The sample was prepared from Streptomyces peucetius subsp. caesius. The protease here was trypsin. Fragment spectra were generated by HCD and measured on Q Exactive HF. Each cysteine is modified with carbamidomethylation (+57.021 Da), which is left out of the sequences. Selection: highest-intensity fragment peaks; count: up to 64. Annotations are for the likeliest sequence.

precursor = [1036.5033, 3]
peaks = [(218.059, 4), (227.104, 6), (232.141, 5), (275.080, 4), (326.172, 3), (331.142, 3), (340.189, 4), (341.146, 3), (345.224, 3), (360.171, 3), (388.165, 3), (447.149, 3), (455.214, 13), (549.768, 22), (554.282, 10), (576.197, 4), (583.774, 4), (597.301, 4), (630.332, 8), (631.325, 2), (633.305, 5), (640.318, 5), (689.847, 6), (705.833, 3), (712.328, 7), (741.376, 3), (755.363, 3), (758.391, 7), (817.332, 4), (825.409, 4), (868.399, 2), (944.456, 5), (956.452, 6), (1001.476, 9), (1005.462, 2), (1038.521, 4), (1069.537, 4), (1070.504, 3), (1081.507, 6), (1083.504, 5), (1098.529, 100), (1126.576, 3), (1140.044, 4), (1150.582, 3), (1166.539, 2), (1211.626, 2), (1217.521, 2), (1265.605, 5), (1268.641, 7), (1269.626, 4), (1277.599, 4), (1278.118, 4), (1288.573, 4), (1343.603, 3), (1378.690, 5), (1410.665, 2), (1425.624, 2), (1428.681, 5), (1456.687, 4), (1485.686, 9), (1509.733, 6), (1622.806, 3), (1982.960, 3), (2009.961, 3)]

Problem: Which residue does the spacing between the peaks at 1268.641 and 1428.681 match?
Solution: Taking the difference yields 160.040, in agreement with cysteine (C) with carbamidomethylation, residue mass 160.031.

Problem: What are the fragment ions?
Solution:
232.141 → y2
345.224 → y3
630.332 → y6
758.391 → y7
944.456 → y9
1001.476 → y10
1098.529 → y11
549.768 → y11^2
1211.626 → y12
1268.641 → y13
1428.681 → y14
1485.686 → y15
1277.599 → y24^2
326.172 → b3
554.282 → b5
1150.582 → b10
1265.605 → b11
633.305 → b11^2
1378.690 → b12
689.847 → b12^2
1509.733 → b13
755.363 → b13^2
1622.806 → b14
2009.961 → b18
741.376 → y7-NH3
1081.507 → y11-NH3
597.301 → y12-H2O^2
1410.665 → y14-H2O
705.833 → y14-H2O^2
1166.539 → b22-H2O^2
218.059 → internal GC
227.104 → internal PE
275.080 → internal GCG
331.142 → internal LGC
340.189 → internal PEL
341.146 → internal PGGE
388.165 → internal LGCG
455.214 → internal PELD
712.328 → internal PRDIDD

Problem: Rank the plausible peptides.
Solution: VPELDPRDIDDLMLGCGLPGGEQGNNLGR
Est. probability: 0.99

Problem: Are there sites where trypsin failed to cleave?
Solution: After R7; 1 in total.

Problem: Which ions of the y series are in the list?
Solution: y2, y3, y6, y7, y9, y10, y11, y12, y13, y14, y15 and y24.